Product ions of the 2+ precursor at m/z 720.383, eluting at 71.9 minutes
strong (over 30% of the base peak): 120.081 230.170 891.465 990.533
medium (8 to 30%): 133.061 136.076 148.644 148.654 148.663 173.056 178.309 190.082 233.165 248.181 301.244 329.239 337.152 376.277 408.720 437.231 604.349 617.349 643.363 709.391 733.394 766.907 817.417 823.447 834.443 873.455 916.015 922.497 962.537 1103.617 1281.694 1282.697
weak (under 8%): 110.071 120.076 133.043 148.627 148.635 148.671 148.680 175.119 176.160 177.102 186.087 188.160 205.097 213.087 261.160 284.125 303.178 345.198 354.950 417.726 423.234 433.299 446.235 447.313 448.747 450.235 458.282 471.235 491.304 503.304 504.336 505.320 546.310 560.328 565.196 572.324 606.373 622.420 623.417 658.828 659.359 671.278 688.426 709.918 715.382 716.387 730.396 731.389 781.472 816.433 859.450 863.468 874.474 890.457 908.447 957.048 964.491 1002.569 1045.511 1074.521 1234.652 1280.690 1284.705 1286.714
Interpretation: [TMT6plex]-VSSTETGVIFGN - almost certain
Elemental formula: C60[13C]4H103N14[15N]O22
Monoisotopic mass: 1438.7507 Da
Intensity explained: 47%
Bonds covered: 10 of 11
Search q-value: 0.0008
Precursor neutral mass: 1438.751 Da
Marked peaks: 120.081 imm(F), 133.061 y1+, 173.056 y2-NH3+, 190.082 y2+, 230.170 cleaved tag, 301.244 a1+, 329.239 b1+, 337.152 y3+, 450.235 y4+, 503.304 b3+, 604.349 b4+, 715.382 b5-H2O+, 733.394 b5+, 816.433 b6-H2O+, 834.443 b6+, 863.468 a7+, 873.455 b7-H2O+, 891.465 b7+, 962.537 a8+, 990.533 b8+, 1103.617 b9+

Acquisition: Source organism: Arabidopsis thaliana. Sample conditions: strain: Col-4; material: seedlings; genotype: wild type; medium: half-strength Murashige and Skoog, 1% sucrose, agar; fraction: 5. Protein digestion was performed with trypsin. Fragmentation was carried out by HCD, with Orbitrap Fusion Lumos as the instrument.